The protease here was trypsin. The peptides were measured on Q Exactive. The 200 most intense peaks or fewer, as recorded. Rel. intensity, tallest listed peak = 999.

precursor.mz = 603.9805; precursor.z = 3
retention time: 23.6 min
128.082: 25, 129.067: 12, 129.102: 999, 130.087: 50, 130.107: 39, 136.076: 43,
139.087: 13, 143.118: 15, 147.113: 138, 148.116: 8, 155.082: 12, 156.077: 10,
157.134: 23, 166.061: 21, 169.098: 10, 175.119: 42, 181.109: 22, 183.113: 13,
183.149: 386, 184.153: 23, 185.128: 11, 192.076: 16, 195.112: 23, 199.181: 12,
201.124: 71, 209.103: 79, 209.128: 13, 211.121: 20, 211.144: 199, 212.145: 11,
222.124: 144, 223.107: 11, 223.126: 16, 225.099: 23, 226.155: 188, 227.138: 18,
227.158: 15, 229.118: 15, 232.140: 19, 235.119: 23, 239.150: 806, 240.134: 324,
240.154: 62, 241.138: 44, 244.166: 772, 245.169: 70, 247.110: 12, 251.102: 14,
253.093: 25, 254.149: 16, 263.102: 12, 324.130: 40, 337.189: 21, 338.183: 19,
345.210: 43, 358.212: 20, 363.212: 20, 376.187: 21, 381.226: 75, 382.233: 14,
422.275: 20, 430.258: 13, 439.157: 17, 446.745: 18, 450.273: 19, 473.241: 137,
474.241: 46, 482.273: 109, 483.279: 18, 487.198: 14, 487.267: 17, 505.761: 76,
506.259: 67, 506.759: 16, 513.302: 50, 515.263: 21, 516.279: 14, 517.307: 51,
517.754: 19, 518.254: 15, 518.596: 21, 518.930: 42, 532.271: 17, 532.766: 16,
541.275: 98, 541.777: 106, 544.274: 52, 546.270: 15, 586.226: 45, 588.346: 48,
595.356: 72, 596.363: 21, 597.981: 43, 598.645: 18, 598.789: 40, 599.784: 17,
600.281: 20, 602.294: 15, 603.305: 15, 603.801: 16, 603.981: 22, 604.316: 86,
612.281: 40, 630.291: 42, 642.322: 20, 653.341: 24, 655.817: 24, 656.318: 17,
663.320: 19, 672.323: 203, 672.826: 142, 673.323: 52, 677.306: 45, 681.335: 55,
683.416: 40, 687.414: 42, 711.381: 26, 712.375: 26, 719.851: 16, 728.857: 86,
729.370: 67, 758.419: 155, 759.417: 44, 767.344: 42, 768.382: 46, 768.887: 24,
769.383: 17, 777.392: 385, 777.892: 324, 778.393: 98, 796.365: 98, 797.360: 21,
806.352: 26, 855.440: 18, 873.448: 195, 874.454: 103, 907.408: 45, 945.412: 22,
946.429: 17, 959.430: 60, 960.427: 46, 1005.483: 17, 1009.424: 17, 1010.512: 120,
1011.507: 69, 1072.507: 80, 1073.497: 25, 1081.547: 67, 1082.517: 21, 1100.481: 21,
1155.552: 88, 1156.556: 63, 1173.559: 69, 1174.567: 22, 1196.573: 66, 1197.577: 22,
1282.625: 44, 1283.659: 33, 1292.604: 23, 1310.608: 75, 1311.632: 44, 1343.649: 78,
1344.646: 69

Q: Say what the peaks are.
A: 129.102: y1-H2O; 130.087: y1-NH3; 130.107: y1-H2O isotope; 136.076: imm(Y); 147.113: y1; 148.116: y1 isotope; 169.098: b3-NH3^2+; 181.109: int AH-CO; 183.149: int PI-CO; 184.153: int PI-CO isotope; 209.103: int AH; 211.144: int PI; 212.145: int PI isotope; 225.099: int HD-CO; 226.155: y2-H2O; 227.138: y2-NH3; 227.158: y2-H2O isotope; 235.119: int HP; 239.150: b2-H2O; 240.134: b2-NH3; 240.154: b2-H2O isotope; 241.138: b2-NH3 isotope; 244.166: y2; 245.169: y2 isotope; 253.093: int HD; 263.102: int FD; 324.130: int DAH; 337.189: b3-NH3; 358.212: int PIF; 363.212: y3-H2O; 376.187: int IFD; 381.226: y3; 439.157: int DAHD; 450.273: b4-NH3; 473.241: int PIFD; 474.241: int PIFD isotope; 482.273: y4; 483.279: y4 isotope; 505.761: y8^2+; 506.259: y8^2+ isotope; 506.759: y8^2+ 2nd isotope; 515.263: int YLTH; 517.754: b9-H2O^2+; 518.254: b9-H2O^2+ isotope; 518.596: y13^3+; 532.271: y9-H2O^2+; 532.766: y9-NH3^2+; 541.275: y9^2+; 541.777: y9^2+ isotope; 544.274: int PIFDA; 595.356: y5; 596.363: y5 isotope; 597.981: precursor-H2O^3+; 598.789: y10^2+; 599.784: b10-NH3^2+; 600.281: b10-NH3^2+ isotope; 603.981: precursor^3+; 663.320: y11-H2O^2+; 672.323: y11^2+; 672.826: y11^2+ isotope; 673.323: y11^2+ 2nd isotope; 681.335: int PIFDAH; 711.381: b6-H2O; 758.419: y6; 759.417: y6 isotope; 768.382: y13-H2O^2+; 768.887: y13-H2O^2+ isotope; 769.383: y13-H2O^2+ 2nd isotope; 777.392: y13^2+; 777.892: y13^2+ isotope; 778.393: y13^2+ 2nd isotope; 855.440: y7-H2O; 873.448: y7; 874.454: y7 isotope; 1010.512: y8; 1011.507: y8 isotope; 1081.547: y9; 1196.573: y10; 1197.577: y10 isotope; 1311.632: b11-NH3; 1343.649: y11; 1344.646: y11 isotope

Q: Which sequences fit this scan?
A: QKPIFDAHDYLTHPK
Reliability: almost certain
Could also be: -